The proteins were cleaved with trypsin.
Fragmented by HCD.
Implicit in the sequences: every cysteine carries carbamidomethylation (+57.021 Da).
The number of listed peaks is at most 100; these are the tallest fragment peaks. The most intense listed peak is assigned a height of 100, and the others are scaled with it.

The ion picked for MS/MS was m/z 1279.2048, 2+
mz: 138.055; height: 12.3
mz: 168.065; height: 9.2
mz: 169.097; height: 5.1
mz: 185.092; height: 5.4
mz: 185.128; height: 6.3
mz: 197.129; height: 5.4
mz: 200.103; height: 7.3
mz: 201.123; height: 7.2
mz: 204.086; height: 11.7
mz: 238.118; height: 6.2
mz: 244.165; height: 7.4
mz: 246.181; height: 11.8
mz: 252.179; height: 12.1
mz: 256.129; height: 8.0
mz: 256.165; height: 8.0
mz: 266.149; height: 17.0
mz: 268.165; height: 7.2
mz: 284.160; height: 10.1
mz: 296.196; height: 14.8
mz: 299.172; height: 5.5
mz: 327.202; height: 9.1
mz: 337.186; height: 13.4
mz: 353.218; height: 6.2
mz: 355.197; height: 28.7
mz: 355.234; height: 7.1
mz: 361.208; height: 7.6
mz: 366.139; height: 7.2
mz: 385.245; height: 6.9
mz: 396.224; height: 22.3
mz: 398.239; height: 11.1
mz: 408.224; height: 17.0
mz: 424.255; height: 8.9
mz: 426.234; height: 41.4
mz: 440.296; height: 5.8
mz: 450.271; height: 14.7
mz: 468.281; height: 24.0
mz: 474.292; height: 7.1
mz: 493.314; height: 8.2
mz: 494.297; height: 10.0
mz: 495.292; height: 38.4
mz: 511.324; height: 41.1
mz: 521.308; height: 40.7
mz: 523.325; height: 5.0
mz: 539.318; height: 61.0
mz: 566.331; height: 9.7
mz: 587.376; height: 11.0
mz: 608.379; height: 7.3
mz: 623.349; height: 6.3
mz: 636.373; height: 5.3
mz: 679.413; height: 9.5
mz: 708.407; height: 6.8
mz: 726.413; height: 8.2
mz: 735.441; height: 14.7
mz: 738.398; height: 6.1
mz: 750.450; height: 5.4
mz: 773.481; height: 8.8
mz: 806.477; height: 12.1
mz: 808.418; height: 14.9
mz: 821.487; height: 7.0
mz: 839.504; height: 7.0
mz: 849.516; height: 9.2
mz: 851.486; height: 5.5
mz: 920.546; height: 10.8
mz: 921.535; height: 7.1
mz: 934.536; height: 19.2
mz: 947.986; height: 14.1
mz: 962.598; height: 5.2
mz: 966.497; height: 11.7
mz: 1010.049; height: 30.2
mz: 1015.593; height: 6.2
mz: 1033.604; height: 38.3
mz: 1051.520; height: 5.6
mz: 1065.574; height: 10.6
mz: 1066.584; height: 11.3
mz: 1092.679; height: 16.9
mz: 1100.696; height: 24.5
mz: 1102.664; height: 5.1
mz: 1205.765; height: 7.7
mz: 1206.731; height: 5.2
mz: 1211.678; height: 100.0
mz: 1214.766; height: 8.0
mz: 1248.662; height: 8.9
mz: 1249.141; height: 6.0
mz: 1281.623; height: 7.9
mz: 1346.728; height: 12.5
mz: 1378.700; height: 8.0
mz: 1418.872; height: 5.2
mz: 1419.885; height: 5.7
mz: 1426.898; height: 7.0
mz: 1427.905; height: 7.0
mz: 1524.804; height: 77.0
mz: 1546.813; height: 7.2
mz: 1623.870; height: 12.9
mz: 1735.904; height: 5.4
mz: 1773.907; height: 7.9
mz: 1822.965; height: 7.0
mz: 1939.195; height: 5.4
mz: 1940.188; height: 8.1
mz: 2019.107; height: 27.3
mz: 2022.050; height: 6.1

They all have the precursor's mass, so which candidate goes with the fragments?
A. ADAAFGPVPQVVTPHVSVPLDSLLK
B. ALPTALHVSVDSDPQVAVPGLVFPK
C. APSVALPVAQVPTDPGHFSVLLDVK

C, peptide APSVALPVAQVPTDPGHFSVLLDVK.

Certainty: very high
Ions assigned: {"b2": 169.097, "int. PS": 185.092, "int. AL": 185.128, "int. PV": 197.129, "int. AQ": 200.103, "b3-H2O": 238.118, "y2": 246.181, "b3": 256.129, "int. PSV-H2O": 266.149, "int. PVA": 268.165, "int. PSV": 284.160, "int. VAQ": 299.172, "a4": 327.202, "b4-H2O": 337.186, "b4": 355.197, "y3": 361.208, "int. PVAQ": 396.224, "a5": 398.239, "b5-H2O": 408.224, "b5": 426.234, "int. PSVAL": 468.281, "y4": 474.292, "int. PVAQV": 495.292, "a6": 511.324, "b6-H2O": 521.308, "b6": 539.318, "y5": 587.376, "a7": 608.379, "b7": 636.373, "b8": 735.441, "y7": 773.481, "b9": 806.477, "y8": 920.546, "b10": 934.536, "y19++": 1010.049, "b11-H2O": 1015.593, "b11": 1033.604, "y20++": 1066.584, "y11": 1211.678, "b14": 1346.728, "y14": 1524.804, "y15": 1623.870, "y17": 1822.965}